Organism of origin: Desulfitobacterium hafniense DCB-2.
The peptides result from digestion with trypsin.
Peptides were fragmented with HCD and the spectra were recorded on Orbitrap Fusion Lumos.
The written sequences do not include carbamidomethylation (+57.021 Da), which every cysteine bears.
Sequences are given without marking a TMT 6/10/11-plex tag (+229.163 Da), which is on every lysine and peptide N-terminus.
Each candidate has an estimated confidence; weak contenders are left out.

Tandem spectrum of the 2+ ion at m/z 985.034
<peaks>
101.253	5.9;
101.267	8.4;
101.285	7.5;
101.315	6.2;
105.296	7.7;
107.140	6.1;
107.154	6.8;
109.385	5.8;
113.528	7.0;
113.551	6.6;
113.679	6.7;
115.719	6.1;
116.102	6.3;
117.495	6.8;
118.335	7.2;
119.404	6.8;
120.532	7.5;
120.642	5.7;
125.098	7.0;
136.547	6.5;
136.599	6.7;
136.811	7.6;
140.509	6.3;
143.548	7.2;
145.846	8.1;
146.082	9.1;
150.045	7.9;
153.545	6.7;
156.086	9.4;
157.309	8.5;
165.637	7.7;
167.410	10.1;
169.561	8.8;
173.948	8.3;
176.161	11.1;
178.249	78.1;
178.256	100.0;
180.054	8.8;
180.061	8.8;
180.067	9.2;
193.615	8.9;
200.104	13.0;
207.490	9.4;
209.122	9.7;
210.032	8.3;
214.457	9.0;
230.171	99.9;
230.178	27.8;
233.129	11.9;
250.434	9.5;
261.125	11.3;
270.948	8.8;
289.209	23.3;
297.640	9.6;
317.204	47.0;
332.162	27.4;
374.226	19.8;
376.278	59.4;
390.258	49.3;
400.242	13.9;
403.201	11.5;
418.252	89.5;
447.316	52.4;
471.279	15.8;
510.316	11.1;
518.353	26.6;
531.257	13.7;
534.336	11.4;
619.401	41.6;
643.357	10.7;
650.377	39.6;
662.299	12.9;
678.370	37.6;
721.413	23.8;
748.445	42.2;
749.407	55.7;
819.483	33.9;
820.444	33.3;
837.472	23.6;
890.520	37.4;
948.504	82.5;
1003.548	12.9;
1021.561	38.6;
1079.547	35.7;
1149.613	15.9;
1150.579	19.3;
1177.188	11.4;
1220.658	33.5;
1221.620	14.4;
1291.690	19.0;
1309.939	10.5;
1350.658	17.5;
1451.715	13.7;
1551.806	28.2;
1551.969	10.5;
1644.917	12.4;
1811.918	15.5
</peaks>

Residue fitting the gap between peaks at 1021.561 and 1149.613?
The difference is 128.052, which corresponds to glutamine (Q), residue mass 128.059.

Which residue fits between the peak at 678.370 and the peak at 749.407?
With a residue mass of 71.037, alanine (A) matches the gap of 71.037.

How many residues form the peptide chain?
A total of 15 residues.

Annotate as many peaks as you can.
376.278	y1 +K
447.316	y2 +A
518.353	y3 +A
619.401	y4 +T
748.445	y5 +E
819.483	y6 +A
890.520	y7 +A
1021.561	y8 +M
1149.613	y9 +Q
1220.658	y10 +A
1291.690	y11 +A
1551.806	y13 +PY
317.204	b1 +S
418.252	b2 +T
678.370	b4 +PY
749.407	b5 +A
820.444	b6 +A
948.504	b7 +Q
1079.547	b8 +M
1150.579	b9 +A
1221.620	b10 +A
1350.658	b11 +E
1451.715	b12 +T
1003.548	y8-18
400.242	b2-18
289.209	a1
390.258	a2
650.377	a4
721.413	a5
200.104	internal-AQ
233.129	internal-PY-28
261.125	internal-PY
332.162	internal-PYA
403.201	internal-PYAA
531.257	internal-PYAAQ
662.299	internal-PYAAQM
230.171	cleaved tag

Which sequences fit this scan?
STPYAAQMAAETAAK - almost certain

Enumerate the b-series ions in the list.
b1, b2, b4, b5, b6, b7, b8, b9, b10, b11 and b12.